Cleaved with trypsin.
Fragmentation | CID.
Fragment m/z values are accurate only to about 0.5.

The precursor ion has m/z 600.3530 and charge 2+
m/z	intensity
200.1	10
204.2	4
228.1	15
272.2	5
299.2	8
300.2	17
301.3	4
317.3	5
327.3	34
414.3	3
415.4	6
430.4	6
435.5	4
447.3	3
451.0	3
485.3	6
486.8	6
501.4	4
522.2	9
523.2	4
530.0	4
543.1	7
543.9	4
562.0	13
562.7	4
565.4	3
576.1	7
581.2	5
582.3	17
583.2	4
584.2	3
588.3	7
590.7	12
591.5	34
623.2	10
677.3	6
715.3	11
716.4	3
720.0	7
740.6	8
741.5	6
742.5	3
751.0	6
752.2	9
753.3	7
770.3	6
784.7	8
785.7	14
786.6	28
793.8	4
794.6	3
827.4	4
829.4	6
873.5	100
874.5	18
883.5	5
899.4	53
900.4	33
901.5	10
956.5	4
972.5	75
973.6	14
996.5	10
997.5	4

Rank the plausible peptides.
* NLVSADVALLGK | confident, 99%

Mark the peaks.
204.2 y2, 317.3 y3, 430.4 y4, 501.4 y5, 715.3 y7, 786.6 y8, 873.5 y9, 972.5 y10, 228.1 b2, 327.3 b3, 414.3 b4, 485.3 b5, 770.3 b8, 883.5 b9, 996.5 b10, 300.2 y3-17, 752.2 b8-18, 200.1 a2, 299.2 a3 or y3-18, 582.3 b6-18 or y6-18, 591.5 precursor-18^2, 716.4 y7 isotope, 874.5 y9 isotope, 973.6 y10 isotope, 997.5 b10 isotope

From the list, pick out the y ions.
y2, y3, y4, y5, y7, y8, y9 and y10.

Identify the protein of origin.
Extended synaptotagmin-2 (A0A8W8NU13), residues 302 to 313; the same sequence is also encoded elsewhere (other genes: 2).

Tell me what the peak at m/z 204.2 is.
m/z: 204.2 | Ion: y2 | Description: the last 2 residues (GK), charge 1+